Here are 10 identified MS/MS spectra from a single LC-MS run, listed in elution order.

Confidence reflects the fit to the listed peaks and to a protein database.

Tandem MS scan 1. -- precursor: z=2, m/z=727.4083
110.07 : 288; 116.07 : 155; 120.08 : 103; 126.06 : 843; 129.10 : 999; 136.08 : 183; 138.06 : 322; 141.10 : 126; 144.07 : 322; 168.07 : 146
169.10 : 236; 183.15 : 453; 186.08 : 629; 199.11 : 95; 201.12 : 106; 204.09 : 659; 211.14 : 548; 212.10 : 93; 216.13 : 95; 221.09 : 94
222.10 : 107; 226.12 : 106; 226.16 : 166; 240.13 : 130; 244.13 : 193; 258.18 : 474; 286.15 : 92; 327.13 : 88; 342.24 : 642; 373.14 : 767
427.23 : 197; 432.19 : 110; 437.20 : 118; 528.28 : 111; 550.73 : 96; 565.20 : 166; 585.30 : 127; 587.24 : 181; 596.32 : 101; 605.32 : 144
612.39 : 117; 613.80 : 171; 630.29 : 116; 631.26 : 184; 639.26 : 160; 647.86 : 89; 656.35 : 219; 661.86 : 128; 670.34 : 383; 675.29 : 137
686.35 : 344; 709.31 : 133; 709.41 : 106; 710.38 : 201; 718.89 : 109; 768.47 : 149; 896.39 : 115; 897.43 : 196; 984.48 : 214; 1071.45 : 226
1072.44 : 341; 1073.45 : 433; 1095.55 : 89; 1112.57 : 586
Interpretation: KAAGQETPNSKPIL (confidence 99%)
Modified residues: none | Formula: C63H108N18O21 | Precursor error: +5.8 ppm | Source protein: Heat shock protein 83 (LOC103514323, A0A1S3D9T9) | Protein positions: 574-587
Annotated peaks: {"y3": 342.24, "b6": 585.30, "b12++": 605.32, "b13++": 661.86, "b7": 686.35, "parent-NH3++": 718.89, "y7": 768.47, "b9": 897.43, "b10": 984.48, "b11-NH3": 1095.55, "b11": 1112.57}

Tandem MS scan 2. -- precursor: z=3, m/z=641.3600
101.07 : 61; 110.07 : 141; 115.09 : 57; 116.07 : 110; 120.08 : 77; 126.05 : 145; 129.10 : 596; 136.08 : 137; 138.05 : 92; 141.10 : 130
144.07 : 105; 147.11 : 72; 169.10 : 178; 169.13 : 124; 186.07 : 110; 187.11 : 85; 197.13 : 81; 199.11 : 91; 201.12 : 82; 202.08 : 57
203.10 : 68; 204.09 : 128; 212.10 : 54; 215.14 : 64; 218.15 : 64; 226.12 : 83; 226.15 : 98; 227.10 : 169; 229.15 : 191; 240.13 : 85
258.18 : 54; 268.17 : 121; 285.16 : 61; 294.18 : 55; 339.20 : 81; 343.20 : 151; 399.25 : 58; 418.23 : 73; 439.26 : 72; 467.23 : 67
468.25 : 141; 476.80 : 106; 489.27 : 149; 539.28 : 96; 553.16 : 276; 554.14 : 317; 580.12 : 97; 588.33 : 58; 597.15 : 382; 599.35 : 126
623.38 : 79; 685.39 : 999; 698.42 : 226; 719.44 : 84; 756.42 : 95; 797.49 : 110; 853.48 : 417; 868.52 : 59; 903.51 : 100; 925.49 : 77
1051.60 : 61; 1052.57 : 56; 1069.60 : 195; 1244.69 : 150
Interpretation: VKTAAQVVASNPAPVAAEAK (confidence 99%)
Modified residues: none | Formula: C84H144N24O27 | Precursor error: -2.7 ppm | Source protein: Protein LSM14 homolog A (LOC103514700, A0A1S3DAQ1) | Protein positions: 378-397
Annotated peaks: {"imm. Q": 101.07, "y1-H2O": 129.10, "y1": 147.11, "y2-NH3": 201.12, "y2": 218.15, "APV internal": 268.17, "APVA internal": 339.20, "y7++": 343.20, "b8++": 399.25, "y4": 418.23, "PVAAE internal": 468.25, "y5": 489.27, "PVAAEA internal": 539.28, "y6": 588.33, "b6": 599.35, "y7": 685.39, "b7": 698.42, "y8": 756.42, "b8": 797.49, "y9": 853.48, "b9": 868.52, "b11-H2O": 1051.60, "b11-NH3": 1052.57, "b11": 1069.60}

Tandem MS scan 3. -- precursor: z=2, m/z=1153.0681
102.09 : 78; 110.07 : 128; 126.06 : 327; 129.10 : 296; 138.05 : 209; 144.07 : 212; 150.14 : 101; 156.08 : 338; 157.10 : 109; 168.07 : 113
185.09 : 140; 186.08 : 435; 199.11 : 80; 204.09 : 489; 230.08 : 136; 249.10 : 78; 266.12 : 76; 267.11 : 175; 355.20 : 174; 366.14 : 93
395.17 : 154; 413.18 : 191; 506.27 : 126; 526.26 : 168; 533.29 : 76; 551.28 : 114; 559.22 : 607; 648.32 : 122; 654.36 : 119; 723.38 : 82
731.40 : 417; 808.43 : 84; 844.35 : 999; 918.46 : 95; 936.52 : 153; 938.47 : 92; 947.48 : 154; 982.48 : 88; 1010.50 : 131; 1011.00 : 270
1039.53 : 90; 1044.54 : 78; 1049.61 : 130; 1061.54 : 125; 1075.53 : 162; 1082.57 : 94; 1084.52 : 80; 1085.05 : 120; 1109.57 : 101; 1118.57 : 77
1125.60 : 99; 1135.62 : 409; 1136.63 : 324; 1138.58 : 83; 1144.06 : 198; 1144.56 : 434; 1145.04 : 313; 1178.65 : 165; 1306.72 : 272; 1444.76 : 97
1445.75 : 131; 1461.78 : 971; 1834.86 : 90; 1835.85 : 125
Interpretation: SPTPSVCGDPPRETNIKIEQH (confidence 90%)
Modified residues: none | Formula: C97H157N29O34S | Precursor error: +2.1 ppm
Annotated peaks: {"imm. H": 110.07, "y1": 156.08, "a2": 157.10, "b2": 185.09, "PT internal": 199.11, "y2-H2O": 266.12, "y2-NH3": 267.11, "y3-H2O": 395.17, "y3": 413.18, "y4": 526.26, "b6-H2O": 551.28, "PSVCGD internal": 559.22, "y5": 654.36, "y12++": 731.40, "b9": 844.35, "y16++": 918.46, "b18-NH3++": 938.47, "y18++": 1010.50, "y18++ isotope": 1011.00, "b20++": 1075.53, "parent-H2O++": 1144.06, "parent-NH3++": 1144.56, "y12-NH3": 1444.76, "y12": 1461.78}

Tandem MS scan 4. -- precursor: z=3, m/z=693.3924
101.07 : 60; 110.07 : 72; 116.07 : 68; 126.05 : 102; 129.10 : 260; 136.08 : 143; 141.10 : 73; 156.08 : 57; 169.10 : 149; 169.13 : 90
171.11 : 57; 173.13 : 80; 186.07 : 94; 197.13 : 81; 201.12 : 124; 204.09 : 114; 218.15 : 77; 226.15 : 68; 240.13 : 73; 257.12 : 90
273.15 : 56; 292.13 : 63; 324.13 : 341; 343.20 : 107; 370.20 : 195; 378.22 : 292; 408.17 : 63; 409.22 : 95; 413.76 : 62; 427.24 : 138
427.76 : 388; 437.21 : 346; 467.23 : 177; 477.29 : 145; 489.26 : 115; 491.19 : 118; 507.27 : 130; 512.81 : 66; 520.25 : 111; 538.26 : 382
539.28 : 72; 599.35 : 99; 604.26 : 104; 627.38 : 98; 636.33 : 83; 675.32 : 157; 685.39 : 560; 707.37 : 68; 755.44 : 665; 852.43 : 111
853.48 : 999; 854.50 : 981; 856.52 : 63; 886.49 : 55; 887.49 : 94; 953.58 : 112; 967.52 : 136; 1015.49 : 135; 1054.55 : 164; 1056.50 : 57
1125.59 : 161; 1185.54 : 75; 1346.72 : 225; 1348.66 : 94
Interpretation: VGVKTAAQVVASNPAPVAAEAK (confidence 90%)
Modified residues: none | Formula: C91H156N26O29 | Precursor error: +1.1 ppm | Source protein: Protein LSM14 homolog A (LOC103514700, A0A1S3DAQ1) | Protein positions: 376-397
Annotated peaks: {"imm. Q": 101.07, "a2": 129.10, "PA-CO internal": 141.10, "PA internal": 169.10, "PV-CO internal": 169.13, "VA internal": 171.11, "PV internal": 197.13, "y2-NH3": 201.12, "y2": 218.15, "y7++": 343.20, "y8-NH3++": 370.20, "b8++": 378.22, "y9++": 427.24, "b9++": 427.76, "b10++": 477.29, "y5": 489.26, "b11++": 512.81, "b7": 627.38, "y7": 685.39, "b8": 755.44, "y9": 853.48, "b10": 953.58, "y10": 967.52, "y11": 1054.55, "y12": 1125.59}

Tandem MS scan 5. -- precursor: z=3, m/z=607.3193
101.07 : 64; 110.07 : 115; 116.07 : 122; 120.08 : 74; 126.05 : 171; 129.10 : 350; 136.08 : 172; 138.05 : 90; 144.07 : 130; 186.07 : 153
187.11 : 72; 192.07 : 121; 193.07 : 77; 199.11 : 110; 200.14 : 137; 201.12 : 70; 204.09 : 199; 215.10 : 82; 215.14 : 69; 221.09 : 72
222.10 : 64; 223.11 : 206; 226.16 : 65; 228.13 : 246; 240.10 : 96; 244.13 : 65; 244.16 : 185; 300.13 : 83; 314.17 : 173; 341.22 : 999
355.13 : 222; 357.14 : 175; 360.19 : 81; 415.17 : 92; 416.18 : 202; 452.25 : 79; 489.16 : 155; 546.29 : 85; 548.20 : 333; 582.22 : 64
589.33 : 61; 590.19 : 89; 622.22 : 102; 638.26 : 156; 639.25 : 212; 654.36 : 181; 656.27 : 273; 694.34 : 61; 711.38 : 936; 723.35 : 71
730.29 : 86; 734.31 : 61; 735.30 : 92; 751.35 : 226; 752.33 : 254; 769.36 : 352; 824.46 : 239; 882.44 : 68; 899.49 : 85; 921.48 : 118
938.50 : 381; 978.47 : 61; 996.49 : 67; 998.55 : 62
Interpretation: QQGGGNGGLLNLGGQQPPK (confidence 90%)
Modified residues: none | Formula: C76H126N26O26 | Precursor error: +1.3 ppm | Source protein: Carboxylesterase 1E (LOC103512332, A0A3Q0IZK8) | Protein positions: 749-767
Annotated peaks: {"a1": 101.07, "y1-H2O": 129.10, "LN-CO internal": 200.14, "y2-H2O": 226.16, "LN internal": 228.13, "b2-NH3": 240.10, "y2": 244.16, "QGGG internal": 300.13, "y3": 341.22, "y4-NH3": 452.25, "b8-H2O": 638.26, "b8-NH3": 639.25, "y6": 654.36, "b8": 656.27, "y7-NH3": 694.34, "y7": 711.38, "b9-H2O": 751.35, "b9-NH3": 752.33, "b9": 769.36, "y8": 824.46, "b10": 882.44, "y9-NH3": 921.48, "y9": 938.50, "b11-H2O": 978.47, "b11": 996.49}

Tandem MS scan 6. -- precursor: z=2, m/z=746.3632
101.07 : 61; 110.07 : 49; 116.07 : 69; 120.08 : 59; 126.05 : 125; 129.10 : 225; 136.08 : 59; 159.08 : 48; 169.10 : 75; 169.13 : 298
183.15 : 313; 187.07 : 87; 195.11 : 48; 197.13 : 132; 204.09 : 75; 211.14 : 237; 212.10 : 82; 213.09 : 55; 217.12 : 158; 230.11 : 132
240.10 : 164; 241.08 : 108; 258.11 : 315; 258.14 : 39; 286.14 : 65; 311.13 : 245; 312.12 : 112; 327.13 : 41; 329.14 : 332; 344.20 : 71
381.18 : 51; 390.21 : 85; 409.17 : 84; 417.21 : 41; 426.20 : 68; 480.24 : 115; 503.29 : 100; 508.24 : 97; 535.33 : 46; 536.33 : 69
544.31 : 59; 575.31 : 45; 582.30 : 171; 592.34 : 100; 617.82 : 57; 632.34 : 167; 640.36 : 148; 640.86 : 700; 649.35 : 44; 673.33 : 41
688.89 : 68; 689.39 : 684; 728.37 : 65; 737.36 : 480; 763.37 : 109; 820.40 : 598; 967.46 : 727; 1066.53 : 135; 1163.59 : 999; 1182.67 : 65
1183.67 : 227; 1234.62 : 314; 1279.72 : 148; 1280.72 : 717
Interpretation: QEAPVFGMELSRQ (confidence 99%)
Modified residues: none | Formula: C64H102N18O21S | Precursor error: -4.6 ppm | Source protein: TOM1-like protein 2 isoform X1 (LOC103512928, A0A3Q0J5R5) | Protein positions: 484-496
Annotated peaks: {"a1": 101.07, "imm. F": 120.08, "AP internal": 169.10, "PV-CO internal": 169.13, "PV internal": 197.13, "a2": 230.11, "b2-H2O": 240.10, "b2-NH3": 241.08, "b2": 258.11, "b3-H2O": 311.13, "b3-NH3": 312.12, "b3": 329.14, "PVF internal": 344.20, "y3": 390.21, "b4-NH3": 409.17, "b4": 426.20, "y4": 503.29, "b5-NH3": 508.24, "y10++": 582.30, "y11++": 617.82, "y5": 632.34, "b12++": 673.33, "parent-H2O++": 737.36, "y6": 763.37, "y7": 820.40, "y8": 967.46, "y9": 1066.53, "y10": 1163.59, "y11": 1234.62}

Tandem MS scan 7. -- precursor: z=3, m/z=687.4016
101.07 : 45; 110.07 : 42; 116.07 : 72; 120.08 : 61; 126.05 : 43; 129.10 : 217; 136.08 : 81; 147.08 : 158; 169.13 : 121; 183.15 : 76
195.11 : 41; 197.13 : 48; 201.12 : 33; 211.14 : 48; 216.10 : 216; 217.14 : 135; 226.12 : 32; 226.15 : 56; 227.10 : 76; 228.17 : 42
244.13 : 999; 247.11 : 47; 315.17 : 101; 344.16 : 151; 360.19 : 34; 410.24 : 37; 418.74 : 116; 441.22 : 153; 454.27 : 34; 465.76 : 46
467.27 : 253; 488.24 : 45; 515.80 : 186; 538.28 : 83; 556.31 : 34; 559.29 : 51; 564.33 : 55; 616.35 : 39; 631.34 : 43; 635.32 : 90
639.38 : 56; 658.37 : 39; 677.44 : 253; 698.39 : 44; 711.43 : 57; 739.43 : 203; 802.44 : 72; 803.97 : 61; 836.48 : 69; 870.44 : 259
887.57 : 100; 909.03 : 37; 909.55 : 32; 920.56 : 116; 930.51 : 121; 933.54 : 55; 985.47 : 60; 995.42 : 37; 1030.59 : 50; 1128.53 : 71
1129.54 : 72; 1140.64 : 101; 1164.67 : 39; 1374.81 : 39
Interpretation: TNVKPVYQPLPKLQPLPQ (confidence 99%)
Modified residues: none | Formula: C97H158N24O25 | Precursor error: -0.0 ppm | Source protein: Flocculation protein FLO11-like (LOC103511253, A0A1S3D5Y9) | Protein positions: 145-162
Annotated peaks: {"imm. Q": 101.07, "imm. Y": 136.08, "y1": 147.08, "b2": 216.10, "y2-H2O": 226.12, "y2-NH3": 227.10, "y2": 244.13, "b3": 315.17, "PVY internal": 360.19, "y4": 454.27, "b8++": 465.76, "b6": 639.38, "PLPKLQ internal": 677.44, "PVYQPL internal": 698.39, "b7": 802.44, "b14++": 803.97, "b16++": 909.03, "y8": 920.56, "b8": 930.51, "b10": 1140.64}

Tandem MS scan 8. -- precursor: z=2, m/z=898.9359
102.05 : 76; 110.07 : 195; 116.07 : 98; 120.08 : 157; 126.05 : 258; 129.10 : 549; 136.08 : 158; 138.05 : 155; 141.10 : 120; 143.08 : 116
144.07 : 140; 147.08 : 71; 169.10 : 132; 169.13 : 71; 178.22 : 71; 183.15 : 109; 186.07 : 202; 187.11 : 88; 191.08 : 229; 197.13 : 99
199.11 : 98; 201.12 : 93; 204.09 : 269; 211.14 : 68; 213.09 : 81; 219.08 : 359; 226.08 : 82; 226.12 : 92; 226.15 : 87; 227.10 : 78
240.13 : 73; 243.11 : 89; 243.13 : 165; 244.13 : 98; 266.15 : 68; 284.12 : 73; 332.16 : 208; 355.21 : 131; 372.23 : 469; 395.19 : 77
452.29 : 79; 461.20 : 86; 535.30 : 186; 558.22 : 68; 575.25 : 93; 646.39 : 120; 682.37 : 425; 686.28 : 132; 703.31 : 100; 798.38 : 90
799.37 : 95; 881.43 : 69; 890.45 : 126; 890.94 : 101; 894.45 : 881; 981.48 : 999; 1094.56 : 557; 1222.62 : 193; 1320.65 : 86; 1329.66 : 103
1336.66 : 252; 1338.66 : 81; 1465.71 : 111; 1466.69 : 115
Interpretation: SMLENQLSPDFYPTR-(amid) (confidence 99%)
Modified residues: amidation on the C-terminus | Formula: C79H121N21O25S | Precursor error: +0.5 ppm
Annotated peaks: {"imm. E": 102.05, "imm. F": 120.08, "imm. Y": 136.08, "a2": 191.08, "PT internal": 199.11, "LS internal": 201.12, "PD internal": 213.09, "b2": 219.08, "NQ internal": 243.11, "LE internal": 243.13, "b3": 332.16, "y3-NH3": 355.21, "y3": 372.23, "y4": 535.30, "b5-NH3": 558.22, "b5": 575.25, "y5": 682.37, "b6-NH3": 686.28, "b6": 703.31, "b7-H2O": 798.38, "b7-NH3": 799.37, "y7": 894.45, "y8": 981.48, "y9": 1094.56, "y10": 1222.62, "y11": 1336.66, "y12": 1465.71}

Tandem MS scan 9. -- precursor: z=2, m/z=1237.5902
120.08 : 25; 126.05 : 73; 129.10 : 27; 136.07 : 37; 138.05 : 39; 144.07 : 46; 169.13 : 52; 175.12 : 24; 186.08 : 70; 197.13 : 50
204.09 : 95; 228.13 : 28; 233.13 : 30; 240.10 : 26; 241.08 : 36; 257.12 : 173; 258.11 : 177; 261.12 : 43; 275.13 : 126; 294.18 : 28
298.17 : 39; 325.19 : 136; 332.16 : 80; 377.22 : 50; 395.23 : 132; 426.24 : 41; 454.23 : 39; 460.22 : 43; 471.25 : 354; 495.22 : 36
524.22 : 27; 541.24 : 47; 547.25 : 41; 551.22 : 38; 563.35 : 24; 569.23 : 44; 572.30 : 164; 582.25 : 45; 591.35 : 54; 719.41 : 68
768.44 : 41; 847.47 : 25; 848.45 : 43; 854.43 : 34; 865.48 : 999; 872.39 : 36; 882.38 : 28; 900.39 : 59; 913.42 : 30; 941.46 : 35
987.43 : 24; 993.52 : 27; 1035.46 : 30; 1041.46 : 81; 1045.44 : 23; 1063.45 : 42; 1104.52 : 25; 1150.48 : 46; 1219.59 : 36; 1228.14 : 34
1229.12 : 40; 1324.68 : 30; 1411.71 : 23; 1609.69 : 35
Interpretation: GGFSGYPYAYSPYAQPPVTPVQQ (confidence 90%)
Modified residues: none | Formula: C117H160N26O34 | Precursor error: +2.8 ppm | Source protein: Spidroin-1-like (LOC103523995, A0A1S3DSL9) | Protein positions: 217-239
Annotated peaks: {"imm. F": 120.08, "imm. Y": 136.07, "PV-CO internal": 169.13, "PV internal": 197.13, "VQ internal": 228.13, "YP-CO internal": 233.13, "y2-H2O": 257.12, "y2-NH3": 258.11, "YP internal": 261.12, "y2": 275.13, "PPV internal": 294.18, "PVT internal": 298.17, "PVQ internal": 325.19, "PYA internal": 332.16, "PPVT internal": 395.23, "TPVQ internal": 426.24, "y4-NH3": 454.23, "PYAQ internal": 460.22, "y4": 471.25, "YPYA internal": 495.22, "a6": 541.24, "b6-H2O": 551.22, "b6": 569.23, "y5": 572.30, "PYAYS internal": 582.25, "PPVTPV internal": 591.35, "y8-H2O": 847.47, "y8-NH3": 848.45, "y8": 865.48, "a9": 872.39, "b9-H2O": 882.38, "b9": 900.39, "y9": 993.52, "b10-H2O": 1045.44, "b10": 1063.45, "b11": 1150.48, "y12": 1324.68, "y13": 1411.71, "b15": 1609.69}

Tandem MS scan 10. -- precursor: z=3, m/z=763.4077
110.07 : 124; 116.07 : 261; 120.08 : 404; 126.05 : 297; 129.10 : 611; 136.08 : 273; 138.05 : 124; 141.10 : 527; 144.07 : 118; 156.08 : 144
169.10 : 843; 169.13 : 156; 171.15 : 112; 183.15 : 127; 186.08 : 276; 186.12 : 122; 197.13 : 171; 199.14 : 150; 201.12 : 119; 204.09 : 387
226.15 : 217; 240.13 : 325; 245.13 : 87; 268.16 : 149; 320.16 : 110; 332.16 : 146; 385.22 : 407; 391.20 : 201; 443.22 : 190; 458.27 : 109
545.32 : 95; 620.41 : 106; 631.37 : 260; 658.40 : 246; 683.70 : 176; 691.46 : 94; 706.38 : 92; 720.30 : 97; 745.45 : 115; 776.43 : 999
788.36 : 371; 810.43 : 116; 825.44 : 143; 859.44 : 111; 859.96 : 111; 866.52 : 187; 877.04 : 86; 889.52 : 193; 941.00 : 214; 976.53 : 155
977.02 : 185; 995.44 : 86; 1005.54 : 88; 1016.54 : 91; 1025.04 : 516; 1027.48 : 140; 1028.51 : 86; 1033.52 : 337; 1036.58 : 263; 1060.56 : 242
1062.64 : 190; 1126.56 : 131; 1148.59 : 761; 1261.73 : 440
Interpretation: APAPAYVNQDPKFIPIVRYE (confidence 90%)
Modified residues: none | Formula: C108H162N26O29 | Precursor error: +0.5 ppm | Source protein: Endocuticle structural glycoprotein SgAbd-2-like isoform X1 (LOC103512170, A0A1S4EFG5) | Protein positions: 25-44
Annotated peaks: {"imm. F": 120.08, "imm. Y": 136.08, "a2": 141.10, "b2": 169.10, "b3": 240.13, "PAY internal": 332.16, "y10++": 631.37, "y17+++": 683.70, "y6": 776.43, "y7": 889.52, "y15++": 941.00, "y17-NH3++": 1016.54, "y17++": 1025.04, "b10": 1027.48, "y8": 1036.58, "y18++": 1060.56, "y10": 1261.73}

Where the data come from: Taxon: Diaphorina citri. Prep note: protease digestion skipped. Spectrometer: Orbitrap Fusion Lumos.